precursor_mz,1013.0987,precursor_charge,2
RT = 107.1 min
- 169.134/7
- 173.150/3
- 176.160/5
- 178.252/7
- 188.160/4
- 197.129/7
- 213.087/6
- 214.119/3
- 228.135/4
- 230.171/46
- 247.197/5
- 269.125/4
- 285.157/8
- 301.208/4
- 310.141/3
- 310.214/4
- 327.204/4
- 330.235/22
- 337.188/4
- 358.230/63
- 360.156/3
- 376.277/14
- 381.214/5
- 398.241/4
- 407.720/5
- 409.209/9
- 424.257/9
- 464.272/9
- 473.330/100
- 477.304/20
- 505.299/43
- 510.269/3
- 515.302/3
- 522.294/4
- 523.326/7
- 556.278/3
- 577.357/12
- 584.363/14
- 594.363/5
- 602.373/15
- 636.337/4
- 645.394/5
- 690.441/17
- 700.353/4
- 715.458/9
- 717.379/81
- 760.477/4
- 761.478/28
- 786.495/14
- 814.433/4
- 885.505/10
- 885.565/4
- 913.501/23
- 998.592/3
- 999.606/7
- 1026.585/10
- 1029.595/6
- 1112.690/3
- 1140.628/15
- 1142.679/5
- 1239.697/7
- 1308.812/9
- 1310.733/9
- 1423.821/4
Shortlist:
1) (tmt)-QFPDPVINVAIEPK(tmt) (confidence 0.99)
Modifications: a TMT 6/10/11-plex tag on the N-terminus and a TMT 6/10/11-plex tag on K14 | Calculated monoisotopic mass: 2024.1712 Da | Error: +5.7 ppm | Cleavages seen: 12 of 13 | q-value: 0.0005 | From protein: Elongation factor G (fusA, B8G1W3) | Protein's organism: Desulfitobacterium hafniense | Neutral mass: 2024.183 Da | Cleavage: one end was not made by the enzyme | Order taken from the database: P3-D4
Peak identities: 169.134 = int. PV-CO | 197.129 = int. PV | 213.087 = int. PD | 214.119 = int. NV | 228.135 = int. IN | 230.171 = cleaved tag | 285.157 = int. NVA | 310.141 = int. PDP | 310.214 = int. PVI | 327.204 = int. VIN | 330.235 = a1 | 358.230 = b1 | 360.156 = int. FPD | 376.277 = y1 | 398.241 = int. INVA | 409.209 = int. PDPV | 424.257 = int. PVIN | 473.330 = y2 | 477.304 = a2 | 505.299 = b2 | 522.294 = int. PDPVI | 523.326 = int. PVINV | 584.363 = y3-H2O | 594.363 = int. PVINVA | 602.373 = y3 | 636.337 = int. PDPVIN | 700.353 = b4-NH3 | 715.458 = y4 | 717.379 = b4 | 786.495 = y5 | 814.433 = b5 | 885.505 = a6 | 885.565 = y6 | 913.501 = b6 | 998.592 = a7 | 999.606 = y7 | 1026.585 = b7 | 1112.690 = y8 | 1140.628 = b8 | 1239.697 = b9 | 1308.812 = y10 | 1310.733 = b10 | 1423.821 = b11

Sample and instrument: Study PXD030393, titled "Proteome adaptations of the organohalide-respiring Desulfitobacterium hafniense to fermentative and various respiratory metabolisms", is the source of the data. Sampled organism(s): Desulfitobacterium hafniense DCB-2. The sample: strain: DCB-2; material: cells; extract: OFF-Gel peptide fraction; fraction: 02. Proteins were subjected to digestion with trypsin. Instrument and fragmentation method: Orbitrap Fusion Lumos, HCD.